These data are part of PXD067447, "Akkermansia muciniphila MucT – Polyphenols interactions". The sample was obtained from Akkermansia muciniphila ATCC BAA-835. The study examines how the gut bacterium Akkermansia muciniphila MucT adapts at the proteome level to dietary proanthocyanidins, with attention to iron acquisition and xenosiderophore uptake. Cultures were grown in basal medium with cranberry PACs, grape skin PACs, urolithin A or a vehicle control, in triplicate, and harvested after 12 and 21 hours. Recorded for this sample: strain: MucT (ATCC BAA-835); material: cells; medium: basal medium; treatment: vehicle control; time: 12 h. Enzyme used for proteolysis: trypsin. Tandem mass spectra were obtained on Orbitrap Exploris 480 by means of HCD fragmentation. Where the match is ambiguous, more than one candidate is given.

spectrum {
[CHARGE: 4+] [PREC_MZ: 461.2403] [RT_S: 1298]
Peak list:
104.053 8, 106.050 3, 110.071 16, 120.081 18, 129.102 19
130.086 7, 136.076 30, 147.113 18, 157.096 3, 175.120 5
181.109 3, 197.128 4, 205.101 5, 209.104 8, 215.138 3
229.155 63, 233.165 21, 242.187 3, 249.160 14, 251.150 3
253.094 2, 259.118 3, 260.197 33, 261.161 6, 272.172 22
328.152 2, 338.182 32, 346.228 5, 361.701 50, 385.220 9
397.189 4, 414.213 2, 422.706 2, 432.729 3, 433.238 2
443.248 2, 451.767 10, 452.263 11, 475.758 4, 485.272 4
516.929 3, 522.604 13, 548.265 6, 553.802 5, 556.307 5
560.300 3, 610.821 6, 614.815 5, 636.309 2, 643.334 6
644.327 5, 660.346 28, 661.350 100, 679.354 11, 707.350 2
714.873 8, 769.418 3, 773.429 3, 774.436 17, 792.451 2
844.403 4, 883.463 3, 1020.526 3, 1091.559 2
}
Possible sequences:
1. YIHAHNGVLDLRDYR: confident, 99%
Mods: none | Elemental formula: C82H124N26O23 | Calculated monoisotopic mass: 1840.9333 Da | Backbone bonds with an ion: 11 of 14 | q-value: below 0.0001 | Source protein: Glutamyl aminopeptidase (Amuc_1103, B2UR44) | Position in protein: 319-333 | Taxon: Akkermansia muciniphila | Observed mass: 1840.932 Da | Residues whose order the peaks leave open: L9-D10, L11-D13
Peak labels: {"361.701": "y5++", "338.182": "y2", "136.076": "Y immonium", "110.071": "H immonium", "249.160": "a2", "522.604": "y13+++", "679.354": "y11++", "385.220": "internal DLR", "714.873": "y12++", "610.821": "y10++", "175.120": "y1", "553.802": "y9++", "397.189": "b7++", "475.758": "y7++", "560.300": "y14+++", "414.213": "b3"}